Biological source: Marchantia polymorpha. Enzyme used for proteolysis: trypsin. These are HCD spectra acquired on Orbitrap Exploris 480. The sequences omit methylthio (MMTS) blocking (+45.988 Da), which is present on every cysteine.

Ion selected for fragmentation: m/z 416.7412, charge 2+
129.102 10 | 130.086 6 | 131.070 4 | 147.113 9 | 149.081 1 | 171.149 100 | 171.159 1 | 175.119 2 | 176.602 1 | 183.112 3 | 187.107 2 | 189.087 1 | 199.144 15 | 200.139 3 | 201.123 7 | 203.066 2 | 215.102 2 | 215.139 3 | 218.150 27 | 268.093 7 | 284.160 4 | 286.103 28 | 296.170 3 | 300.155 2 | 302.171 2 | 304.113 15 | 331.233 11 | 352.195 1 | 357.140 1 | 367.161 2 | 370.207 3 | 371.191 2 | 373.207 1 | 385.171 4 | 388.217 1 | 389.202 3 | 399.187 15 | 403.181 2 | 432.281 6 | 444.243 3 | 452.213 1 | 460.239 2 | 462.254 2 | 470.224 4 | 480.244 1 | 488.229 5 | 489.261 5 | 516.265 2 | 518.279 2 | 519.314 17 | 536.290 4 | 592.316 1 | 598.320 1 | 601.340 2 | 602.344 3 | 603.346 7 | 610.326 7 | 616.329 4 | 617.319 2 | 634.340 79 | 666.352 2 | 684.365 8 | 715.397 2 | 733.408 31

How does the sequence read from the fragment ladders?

Precursor neutral mass is 831.468 Da (m/z 416.7412, charge state 2+).

The y-ion series, read from the C-terminus, with a start of 19.018 (water plus a proton):
y1 147.113: +128.095 = K
y2 218.150: +71.037 = A
y3 331.233: +113.083 = L/I
y4 432.281: +101.048 = T
y5 519.314: +87.033 = S
y6 634.340: +115.026 = D
y7 733.408: +99.068 = V
Difference between MH+ and the last y ion: 99.07 = V

Peptide matched to the spectrum: VVDSTLAK, computed mass 831.470 Da. The mass differences alone cannot distinguish L from I.

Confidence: 0.99
Interpreted peaks:
a2: 171.149
y6: 634.340
y7: 733.408
int DST-H2O: 286.103
y2: 218.150
y5: 519.314
b2: 199.144
int DST: 304.113
y3: 331.233
y1-H2O: 129.102
y1: 147.113
y2-NH3: 201.123
y4: 432.281
y1-NH3: 130.086
y6-H2O: 616.329
int STL-H2O: 284.160
y2-H2O: 200.139
int TL: 215.139
int VD: 215.102
int STL: 302.171
int DS: 203.066
int VDST: 403.181
y7-H2O: 715.397
y6-NH3: 617.319
int VD-CO: 187.107
int STLA: 373.207
int ST: 189.087